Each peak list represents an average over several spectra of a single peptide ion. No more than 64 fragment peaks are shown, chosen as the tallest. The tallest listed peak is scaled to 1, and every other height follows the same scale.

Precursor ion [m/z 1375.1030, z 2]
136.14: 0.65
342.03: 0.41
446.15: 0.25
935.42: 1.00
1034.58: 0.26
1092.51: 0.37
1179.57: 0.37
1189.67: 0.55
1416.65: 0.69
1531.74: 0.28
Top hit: VSGGAYGGFC[Carbamidomethyl]DFDTHSGVFSYLSYR
Probability correct: 60%
Other possibilities: something else, 40%
Ions assigned:
| m/z | ion |
|---|---|
| 136.14 | immonium Y |
| 935.42 | y7 |
| 1034.58 | y8 |
| 1189.67 | y20^2 |
| 1416.65 | y12 |
| 1531.74 | y13 |

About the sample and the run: The sample under study is from Zea mays. Fragmented using HCD. MS2 resolution: low (0.5 m/z tolerance).